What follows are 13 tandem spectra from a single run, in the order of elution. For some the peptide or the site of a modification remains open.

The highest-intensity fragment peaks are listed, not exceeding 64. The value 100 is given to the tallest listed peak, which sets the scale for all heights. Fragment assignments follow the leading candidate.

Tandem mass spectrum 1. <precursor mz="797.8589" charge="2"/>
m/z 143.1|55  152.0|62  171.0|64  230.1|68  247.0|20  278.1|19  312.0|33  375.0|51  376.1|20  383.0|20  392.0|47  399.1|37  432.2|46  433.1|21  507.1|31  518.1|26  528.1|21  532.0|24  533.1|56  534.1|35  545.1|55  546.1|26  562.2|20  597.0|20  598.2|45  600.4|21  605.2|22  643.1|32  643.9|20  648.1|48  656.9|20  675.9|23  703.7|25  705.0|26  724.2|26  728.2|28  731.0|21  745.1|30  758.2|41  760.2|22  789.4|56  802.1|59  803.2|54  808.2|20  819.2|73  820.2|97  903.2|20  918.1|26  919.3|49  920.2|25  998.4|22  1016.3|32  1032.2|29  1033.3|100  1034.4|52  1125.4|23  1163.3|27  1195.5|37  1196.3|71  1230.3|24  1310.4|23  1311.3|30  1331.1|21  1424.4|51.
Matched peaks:
m/z 1033.3: y10
m/z 820.2: y8
m/z 1196.3: y11
m/z 171.0: b2
m/z 533.1: y5
m/z 143.1: a2
m/z 545.1: b5-NH3
m/z 1034.4: y10 M+1
m/z 1424.4: y13
m/z 375.0: y3
m/z 919.3: y9
m/z 648.1: y6
m/z 432.2: y4
m/z 758.2: b7-NH3
m/z 399.1: b4
m/z 1163.3: b11
m/z 546.1: b5-NH3 M+1
m/z 920.2: y9 M+1
m/z 703.7: y13-H2O++
m/z 1310.4: y12
m/z 562.2: b5
m/z 247.0: y2
Top candidate: GLNNYNVGN[+0.9840]DTGKNN (probable) or GLNNYN[+0.9840]VGNDTGKNN (unlikely)
Localization is not certain.
Mods: deamidation on N9
Elemental formula: C64H99N21O27
Precursor neutral mass: 1593.703 Da
Order not shown by the fragments: G1-L2, G8-N9

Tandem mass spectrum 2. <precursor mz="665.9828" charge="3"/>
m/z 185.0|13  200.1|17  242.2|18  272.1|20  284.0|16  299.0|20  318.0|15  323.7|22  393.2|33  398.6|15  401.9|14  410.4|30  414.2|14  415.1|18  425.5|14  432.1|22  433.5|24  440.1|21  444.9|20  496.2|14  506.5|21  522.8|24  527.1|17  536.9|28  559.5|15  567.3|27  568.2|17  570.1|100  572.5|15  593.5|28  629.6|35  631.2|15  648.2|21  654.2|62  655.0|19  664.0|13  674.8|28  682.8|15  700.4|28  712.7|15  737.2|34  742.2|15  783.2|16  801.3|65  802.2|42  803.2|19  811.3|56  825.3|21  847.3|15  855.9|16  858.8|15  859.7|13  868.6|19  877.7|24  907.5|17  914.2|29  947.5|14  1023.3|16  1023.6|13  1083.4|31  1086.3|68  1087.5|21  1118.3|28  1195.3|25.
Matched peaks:
m/z 1086.3: y10
m/z 801.3: y7
m/z 654.2: y6
m/z 811.3: b8
m/z 802.2: y7 M+1
m/z 737.2: y14++
m/z 393.2: b4-NH3
m/z 410.4: b4
m/z 914.2: y8
m/z 593.5: y11++
m/z 567.3: y5
m/z 877.7: y17++
m/z 1087.5: y10 M+1
m/z 655.0: y6 M+1
m/z 242.2: b2
m/z 783.2: y7-H2O or a8
m/z 496.2: y4
Top candidate: LKPANGDDVN[+0.9840]GLM[+15.9949]SADAYK (probable)
Mods: deamidation on N10 and oxidation on M13
Elemental formula: C84H134N22O32S
Precursor neutral mass: 1994.927 Da
Order not shown by the fragments: L1-K2, P3-A4, G6-D8, N10-G11, D16-K19

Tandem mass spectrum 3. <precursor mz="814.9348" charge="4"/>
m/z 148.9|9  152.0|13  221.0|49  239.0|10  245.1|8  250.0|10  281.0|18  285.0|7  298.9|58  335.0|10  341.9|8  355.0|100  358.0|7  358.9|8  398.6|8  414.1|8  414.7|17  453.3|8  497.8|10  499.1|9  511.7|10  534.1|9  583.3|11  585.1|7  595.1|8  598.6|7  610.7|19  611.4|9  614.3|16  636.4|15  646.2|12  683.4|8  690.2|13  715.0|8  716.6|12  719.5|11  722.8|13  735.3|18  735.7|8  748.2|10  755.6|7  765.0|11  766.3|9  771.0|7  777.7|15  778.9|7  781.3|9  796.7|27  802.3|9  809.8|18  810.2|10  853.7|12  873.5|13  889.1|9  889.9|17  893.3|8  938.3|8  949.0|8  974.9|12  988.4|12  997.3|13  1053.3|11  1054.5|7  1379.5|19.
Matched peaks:
m/z 1379.5: y14
m/z 414.7: y8++
m/z 690.2: y14++
m/z 997.3: b11
m/z 974.9: y21++
m/z 1053.3: y10
m/z 583.3: b13++
m/z 250.0: b3-H2O
m/z 499.1: b11++
m/z 889.1: y19++
m/z 938.3: y9-H2O
Top candidate: AVPFKPAGASAPAAATASAPAAPASAPKAEGPQQAK at M+1 (unlikely)
Precursor neutral mass: 3255.710 Da (M+1 peak)

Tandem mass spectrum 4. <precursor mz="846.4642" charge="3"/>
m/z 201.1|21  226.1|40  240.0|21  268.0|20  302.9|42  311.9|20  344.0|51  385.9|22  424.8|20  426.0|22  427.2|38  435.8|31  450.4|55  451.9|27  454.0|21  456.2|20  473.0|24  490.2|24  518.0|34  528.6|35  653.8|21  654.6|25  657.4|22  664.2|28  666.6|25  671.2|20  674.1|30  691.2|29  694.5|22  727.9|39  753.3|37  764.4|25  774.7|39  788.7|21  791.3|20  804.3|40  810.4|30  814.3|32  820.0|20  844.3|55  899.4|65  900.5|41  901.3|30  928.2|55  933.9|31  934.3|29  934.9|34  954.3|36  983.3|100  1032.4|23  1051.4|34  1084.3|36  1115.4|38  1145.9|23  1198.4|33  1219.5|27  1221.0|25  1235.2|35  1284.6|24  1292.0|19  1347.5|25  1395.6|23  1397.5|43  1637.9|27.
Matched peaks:
m/z 983.3: y19++
m/z 899.4: y8 or b9
m/z 450.4: y8++ or b9++
m/z 954.3: b20++
m/z 933.9: y18++
m/z 810.4: b17-H2O++ or y16-H2O++
m/z 1637.9: y16 or b17
m/z 1219.5: y24++
m/z 473.0: b5
m/z 1395.6: y14
m/z 1032.4: y20++
m/z 385.9: b8++ or b4
m/z 201.1: b2
m/z 671.2: b7
m/z 456.2: b5-NH3
Top candidate: VTGQSVVVENKPGGATIPATQDVIR at M+1 (probable)
Mods: none
Elemental formula: C109H186N32O37
Precursor neutral mass: 2536.371 Da (M+1 peak)
Order not shown by the fragments: G3-S5, V8-K11, P12-T20, Q21-R25

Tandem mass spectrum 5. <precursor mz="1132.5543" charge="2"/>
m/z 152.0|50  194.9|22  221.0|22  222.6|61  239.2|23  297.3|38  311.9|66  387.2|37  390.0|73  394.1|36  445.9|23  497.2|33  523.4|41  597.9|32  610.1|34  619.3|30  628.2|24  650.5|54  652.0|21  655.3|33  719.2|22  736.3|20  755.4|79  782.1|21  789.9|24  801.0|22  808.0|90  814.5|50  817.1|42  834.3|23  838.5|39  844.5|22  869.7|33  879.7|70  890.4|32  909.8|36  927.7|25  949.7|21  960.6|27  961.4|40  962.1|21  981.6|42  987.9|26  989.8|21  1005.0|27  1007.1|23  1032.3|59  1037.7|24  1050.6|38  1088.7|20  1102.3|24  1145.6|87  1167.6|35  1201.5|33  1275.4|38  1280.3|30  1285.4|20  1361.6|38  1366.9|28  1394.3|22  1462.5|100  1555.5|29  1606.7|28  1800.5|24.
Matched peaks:
m/z 1462.5: y14
m/z 1145.6: y11
m/z 390.0: y3
m/z 1032.3: y10
m/z 961.4: y9
m/z 1361.6: y13
m/z 909.8: y18++
m/z 890.4: y8
m/z 1606.7: y16
m/z 1102.3: b12-NH3
m/z 445.9: b5
m/z 719.2: y6
m/z 844.5: y17-H2O++
m/z 1285.4: b14-H2O
Top candidate: AGTESIVSGTSQ[+0.9840]IAAGNTDLSQR (probable)
Mods: deamidation on Q12
Elemental formula: C91H154N28O39
Precursor neutral mass: 2263.094 Da
Order not shown by the fragments: A1-S5, I6-V7, S8-G9, S11-Q12, G16-N17, T18-L20, S21-R23

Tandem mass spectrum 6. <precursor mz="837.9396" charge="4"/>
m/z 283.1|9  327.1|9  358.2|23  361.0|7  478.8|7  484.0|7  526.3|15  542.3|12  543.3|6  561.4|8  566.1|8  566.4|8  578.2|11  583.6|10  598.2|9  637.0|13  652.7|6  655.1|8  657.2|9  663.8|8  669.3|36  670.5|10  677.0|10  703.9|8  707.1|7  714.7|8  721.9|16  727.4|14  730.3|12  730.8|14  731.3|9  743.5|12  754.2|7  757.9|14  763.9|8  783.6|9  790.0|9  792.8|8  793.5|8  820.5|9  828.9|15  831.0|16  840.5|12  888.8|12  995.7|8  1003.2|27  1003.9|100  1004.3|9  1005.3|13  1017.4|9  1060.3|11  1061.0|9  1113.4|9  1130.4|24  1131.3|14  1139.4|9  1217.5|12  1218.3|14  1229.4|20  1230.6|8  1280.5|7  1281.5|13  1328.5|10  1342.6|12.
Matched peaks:
m/z 1003.9: y20++
m/z 669.3: y20+++
m/z 1130.4: b11
m/z 358.2: y4
m/z 1131.3: b11 M+1
m/z 1342.6: b13
m/z 840.5: y17++
m/z 542.3: y6
m/z 1060.3: y21++
m/z 283.1: y3-H2O
m/z 1113.4: b11-NH3
m/z 1017.4: b10
m/z 655.1: y7
m/z 754.2: y8
m/z 707.1: y21+++
m/z 1280.5: y13
Top candidate: LDNETKTASGIVIPDNAAEKPDQGEVLAIGPGK at M+1 (probable)
Mods: none
Elemental formula: C144H239N39O52
Precursor neutral mass: 3347.729 Da (M+1 peak)
Order not shown by the fragments: L1-G10, P14-N16, A17-K20, P21-E25, A28-I29, G30-K33

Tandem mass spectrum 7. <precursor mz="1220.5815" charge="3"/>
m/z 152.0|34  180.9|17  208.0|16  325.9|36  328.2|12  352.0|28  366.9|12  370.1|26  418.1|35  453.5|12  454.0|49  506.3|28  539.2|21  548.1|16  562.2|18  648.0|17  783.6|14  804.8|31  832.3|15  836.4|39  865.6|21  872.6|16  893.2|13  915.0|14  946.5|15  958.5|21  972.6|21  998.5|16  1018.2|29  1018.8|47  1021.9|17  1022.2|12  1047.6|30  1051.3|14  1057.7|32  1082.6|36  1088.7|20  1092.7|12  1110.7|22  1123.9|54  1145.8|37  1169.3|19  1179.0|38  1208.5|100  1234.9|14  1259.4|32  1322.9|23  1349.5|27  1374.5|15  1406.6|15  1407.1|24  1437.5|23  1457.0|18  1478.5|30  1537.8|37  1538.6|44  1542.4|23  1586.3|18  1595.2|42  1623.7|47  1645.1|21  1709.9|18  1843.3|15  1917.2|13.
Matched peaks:
m/z 1538.6: y27++
m/z 1595.2: y28++
m/z 418.1: y4
m/z 1057.7: b18++
m/z 1349.5: y24++ or b23++
m/z 370.1: b3
m/z 1407.1: y25++
m/z 539.2: y10++
m/z 1586.3: y28-H2O++
m/z 1457.0: y26++
m/z 1709.9: y30++
m/z 872.6: y16-H2O++
m/z 1234.9: y22++
m/z 366.9: y7++
Top candidate: QIQTLYTN[+0.9840]DLDQGPYM[+15.9949]SQTLRVDETADQTAAR (unlikely) or QIQTLYTNDLDQGPYM[+15.9949]SQTLRVDETADQTAAR at M+1 (unlikely)
Deamidation and a 13C precursor both add about 1 Da.
Precursor neutral mass: 3658.723 Da

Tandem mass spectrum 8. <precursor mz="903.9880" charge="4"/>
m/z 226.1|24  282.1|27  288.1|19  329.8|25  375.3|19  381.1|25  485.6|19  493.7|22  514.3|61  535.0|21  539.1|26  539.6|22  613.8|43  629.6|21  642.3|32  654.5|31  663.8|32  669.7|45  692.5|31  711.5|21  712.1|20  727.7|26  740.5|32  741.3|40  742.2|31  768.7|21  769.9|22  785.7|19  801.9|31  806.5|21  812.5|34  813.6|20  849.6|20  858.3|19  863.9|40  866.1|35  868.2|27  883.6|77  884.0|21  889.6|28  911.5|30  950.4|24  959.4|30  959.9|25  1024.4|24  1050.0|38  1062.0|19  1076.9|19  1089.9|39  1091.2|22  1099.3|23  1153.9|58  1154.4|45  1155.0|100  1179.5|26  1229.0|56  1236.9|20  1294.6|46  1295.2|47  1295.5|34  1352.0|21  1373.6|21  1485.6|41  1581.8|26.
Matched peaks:
m/z 514.3: y5
m/z 1153.9: b23++
m/z 1295.2: b26++
m/z 1485.6: b30++
m/z 741.3: y7
m/z 1089.9: b22++
m/z 812.5: y8
m/z 642.3: y6
m/z 911.5: y9
m/z 1024.4: y10
m/z 226.1: b2-H2O
m/z 769.9: b23+++
m/z 813.6: y8 M+1
m/z 785.7: b15++
Top candidate: NEATGSGVTITPRREDVAPAGVQPLAIVAVQGPNAR at M+1 (possible) or NAATGSDVTITPRREDVAPAGVQPLAIVAVQGPNAR at M+1 (possible)
The evidence is split between these peptides.
Precursor neutral mass: 3611.923 Da (M+1 peak)

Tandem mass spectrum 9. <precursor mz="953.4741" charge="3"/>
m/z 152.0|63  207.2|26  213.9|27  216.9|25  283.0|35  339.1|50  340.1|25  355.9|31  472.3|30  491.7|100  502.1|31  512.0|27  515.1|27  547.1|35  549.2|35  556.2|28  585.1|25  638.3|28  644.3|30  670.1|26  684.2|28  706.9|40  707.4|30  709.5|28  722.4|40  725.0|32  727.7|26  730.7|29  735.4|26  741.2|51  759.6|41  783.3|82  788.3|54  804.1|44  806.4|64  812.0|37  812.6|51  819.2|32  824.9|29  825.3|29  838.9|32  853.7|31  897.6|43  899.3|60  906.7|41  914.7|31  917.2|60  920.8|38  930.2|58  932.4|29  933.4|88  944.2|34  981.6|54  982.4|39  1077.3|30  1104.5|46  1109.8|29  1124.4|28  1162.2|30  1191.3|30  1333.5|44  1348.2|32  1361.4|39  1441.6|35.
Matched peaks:
m/z 783.3: y8
m/z 981.6: y10
m/z 838.9: b15++
m/z 914.7: y18++
m/z 932.4: b8
m/z 556.2: y6
m/z 684.2: y7
m/z 207.2: a2
Top candidate: SFADELLRPTEATEDEAPTVQPVGAGR at M+2 (possible)
Precursor neutral mass: 2857.400 Da (M+2 peak)

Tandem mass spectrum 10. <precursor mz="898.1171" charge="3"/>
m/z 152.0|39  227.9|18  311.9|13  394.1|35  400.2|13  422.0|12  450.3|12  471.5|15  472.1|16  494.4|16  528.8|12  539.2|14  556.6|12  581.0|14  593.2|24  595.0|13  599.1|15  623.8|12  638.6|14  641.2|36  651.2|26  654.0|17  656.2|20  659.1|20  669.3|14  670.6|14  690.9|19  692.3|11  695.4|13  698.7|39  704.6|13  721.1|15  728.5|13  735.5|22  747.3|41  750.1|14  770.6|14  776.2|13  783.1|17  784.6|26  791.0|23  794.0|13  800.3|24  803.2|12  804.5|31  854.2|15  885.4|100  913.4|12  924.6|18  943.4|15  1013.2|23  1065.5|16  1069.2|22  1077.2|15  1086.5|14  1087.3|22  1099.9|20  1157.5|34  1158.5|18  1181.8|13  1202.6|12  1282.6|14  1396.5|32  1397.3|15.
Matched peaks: no assignments
Top candidate: unknown
Precursor neutral mass: 2691.329 Da

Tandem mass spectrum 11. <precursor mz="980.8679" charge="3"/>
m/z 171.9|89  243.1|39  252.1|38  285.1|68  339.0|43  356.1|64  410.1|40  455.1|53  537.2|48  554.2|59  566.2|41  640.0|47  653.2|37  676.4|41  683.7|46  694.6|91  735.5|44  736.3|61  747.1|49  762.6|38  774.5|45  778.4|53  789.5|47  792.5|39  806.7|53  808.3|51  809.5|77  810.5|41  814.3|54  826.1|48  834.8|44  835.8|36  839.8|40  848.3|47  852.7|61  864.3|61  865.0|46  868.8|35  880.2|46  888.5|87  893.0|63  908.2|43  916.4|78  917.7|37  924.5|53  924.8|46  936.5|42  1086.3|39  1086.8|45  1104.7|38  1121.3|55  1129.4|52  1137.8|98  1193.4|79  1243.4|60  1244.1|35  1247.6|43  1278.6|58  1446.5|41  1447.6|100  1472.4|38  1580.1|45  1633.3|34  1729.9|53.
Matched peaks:
m/z 171.9: b2
m/z 1193.4: y25++
m/z 285.1: b3
m/z 1243.4: y26++
m/z 554.2: b6
m/z 1278.6: y27++
m/z 455.1: b5
m/z 1729.9: y18
m/z 1086.8: y23++
m/z 1446.5: y15
Top candidate: GNLVAVITNGTAVLGLGDIGAAASKPVM[+15.9949]EGK at M+1 (likely)
Precursor neutral mass: 2939.582 Da (M+1 peak)

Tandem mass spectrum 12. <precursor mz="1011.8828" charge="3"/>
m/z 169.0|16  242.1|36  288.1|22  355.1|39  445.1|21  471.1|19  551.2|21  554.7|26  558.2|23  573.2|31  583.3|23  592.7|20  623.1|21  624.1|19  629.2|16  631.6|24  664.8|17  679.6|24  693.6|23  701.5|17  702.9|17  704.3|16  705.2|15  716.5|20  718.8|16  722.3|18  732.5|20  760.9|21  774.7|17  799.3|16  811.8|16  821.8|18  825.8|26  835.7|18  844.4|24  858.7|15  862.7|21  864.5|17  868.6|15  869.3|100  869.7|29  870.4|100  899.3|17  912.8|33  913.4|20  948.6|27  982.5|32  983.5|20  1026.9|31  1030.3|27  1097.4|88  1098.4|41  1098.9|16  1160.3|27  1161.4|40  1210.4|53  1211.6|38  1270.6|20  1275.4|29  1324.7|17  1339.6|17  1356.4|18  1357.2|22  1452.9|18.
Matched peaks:
m/z 869.3: y8
m/z 1097.4: y10
m/z 1210.4: y11
m/z 1098.4: y10 M+1
m/z 1211.6: y11 M+1
m/z 912.8: b17++
m/z 982.5: y9
m/z 573.2: y5
m/z 1026.9: b19++
m/z 1160.3: b11
m/z 445.1: y4
m/z 983.5: y9 M+1
m/z 1356.4: b13
m/z 899.3: b9-H2O
m/z 1339.6: y24++
m/z 629.2: b12++
Top candidate: IAN[+0.9840]GDM[+15.9949]LGKDQPVILQLLDLPQAQQAVK (possible) or IANGDM[+15.9949]LGKDQPVILQLLDLPQ[+0.9840]AQQAVK (unlikely) or IANGDM[+15.9949]LGKDQ[+0.9840]PVILQLLDLPQAQQAVK (unlikely)
Localization is not certain.
Precursor neutral mass: 3032.627 Da

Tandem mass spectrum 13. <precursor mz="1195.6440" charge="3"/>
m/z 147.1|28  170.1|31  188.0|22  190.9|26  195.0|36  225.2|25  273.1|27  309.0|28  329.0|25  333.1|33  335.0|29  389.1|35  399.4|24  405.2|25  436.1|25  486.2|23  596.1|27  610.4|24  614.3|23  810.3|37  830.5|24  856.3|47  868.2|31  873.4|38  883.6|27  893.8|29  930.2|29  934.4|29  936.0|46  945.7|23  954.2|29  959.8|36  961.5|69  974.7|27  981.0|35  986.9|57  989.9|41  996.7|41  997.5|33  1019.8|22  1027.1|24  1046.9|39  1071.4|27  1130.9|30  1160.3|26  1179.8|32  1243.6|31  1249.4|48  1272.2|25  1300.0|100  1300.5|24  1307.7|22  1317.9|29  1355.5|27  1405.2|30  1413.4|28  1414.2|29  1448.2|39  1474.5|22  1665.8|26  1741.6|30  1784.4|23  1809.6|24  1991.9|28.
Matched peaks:
m/z 1300.0: y26++ or b25++
m/z 986.9: y10 or b9
m/z 1249.4: y25++
m/z 936.0: y18++
m/z 1448.2: y29++
m/z 873.4: b8
m/z 1243.6: y12
m/z 147.1: y1
m/z 614.3: y6-NH3
Top candidate: AM[+15.9949]LEDIAILTGGTVIAEEIGLTLEKAGLNDLGQAK at M+1 (possible)
Precursor neutral mass: 3583.910 Da (M+1 peak)

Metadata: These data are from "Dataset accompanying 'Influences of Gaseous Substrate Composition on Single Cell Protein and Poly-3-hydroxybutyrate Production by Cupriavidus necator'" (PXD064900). This one is from Cupriavidus necator H16. Conditions of this sample: strain: H16 (ATCC 17699); material: cell pellet; medium: defined minimal medium DSM 55 modified. Proteins were subjected to digestion with trypsin. The instrument in this experiment was Orbitrap Fusion Lumos. Low-resolution MS/MS; allow 0.5 m/z on fragment masses.